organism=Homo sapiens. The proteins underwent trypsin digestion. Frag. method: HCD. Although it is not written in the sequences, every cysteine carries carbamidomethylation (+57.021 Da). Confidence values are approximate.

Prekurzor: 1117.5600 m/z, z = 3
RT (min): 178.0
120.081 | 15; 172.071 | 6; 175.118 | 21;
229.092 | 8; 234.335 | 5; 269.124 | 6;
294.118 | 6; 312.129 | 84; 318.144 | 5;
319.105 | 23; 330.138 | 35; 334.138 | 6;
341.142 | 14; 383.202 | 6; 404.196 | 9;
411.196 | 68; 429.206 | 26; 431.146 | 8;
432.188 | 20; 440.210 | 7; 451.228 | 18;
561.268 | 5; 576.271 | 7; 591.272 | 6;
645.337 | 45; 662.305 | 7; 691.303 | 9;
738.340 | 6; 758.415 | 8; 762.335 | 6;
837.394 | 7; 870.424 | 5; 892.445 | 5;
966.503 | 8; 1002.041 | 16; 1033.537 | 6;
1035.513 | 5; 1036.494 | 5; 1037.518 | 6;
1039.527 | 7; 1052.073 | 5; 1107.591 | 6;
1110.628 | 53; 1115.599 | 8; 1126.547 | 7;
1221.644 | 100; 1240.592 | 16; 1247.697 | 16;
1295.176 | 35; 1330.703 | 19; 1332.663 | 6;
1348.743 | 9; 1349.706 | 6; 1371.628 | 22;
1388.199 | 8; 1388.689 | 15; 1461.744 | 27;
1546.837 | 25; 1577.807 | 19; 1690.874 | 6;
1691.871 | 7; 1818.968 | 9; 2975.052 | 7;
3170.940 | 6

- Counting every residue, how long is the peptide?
  Peptide length = 31 residues.

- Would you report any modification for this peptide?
  Yes; carbamylation on the N-terminus.

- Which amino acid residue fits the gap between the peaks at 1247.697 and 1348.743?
  It works out to 101.046, which fits threonine (T) (residue mass 101.048).

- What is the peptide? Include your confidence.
  1. (+43.01)-GAGTVFDAFPDQVAIQLNDTHPALAIPELMR 0.99

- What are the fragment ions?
  175.118 y1 +R
645.337 y5
758.415 y6 +I
1110.628 y10
1247.697 y11 +H
1348.743 y12 +T
1577.807 y14 +ND
1690.874 y15 +L
1818.968 y16 +Q
966.503 y17(2+) +I
1002.041 y18(2+) +A
1115.599 y20(2+) +QV
1221.644 y22(2+) +PD
1295.176 y23(2+) +F
1330.703 y24(2+) +A
1388.199 y25(2+) +D
1461.744 y26(2+) +F
172.071 b2 +(+43.01)-GA
229.092 b3 +G
330.138 b4 +T
429.206 b5 +V
576.271 b6 +F
691.303 b7 +D
762.335 b8 +A
312.129 b4-H2O
411.196 b5-H2O
334.138 internal FDA
341.142 internal PDQ
440.210 internal PDQV
120.081 imm F
1388.689 y25(2+) iso1
1691.871 y15 iso1

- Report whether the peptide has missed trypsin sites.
  No.

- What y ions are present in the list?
  y1, y5, y6, y10, y11, y12, y14, y15, y16, y17, y18, y20, y22, y23, y24, y25 and y26.

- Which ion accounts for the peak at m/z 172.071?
  It is b2 at m/z 172.071: the first 2 residues (GA), charge 1+.

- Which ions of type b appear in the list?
  b2, b3, b4, b5, b6, b7 and b8.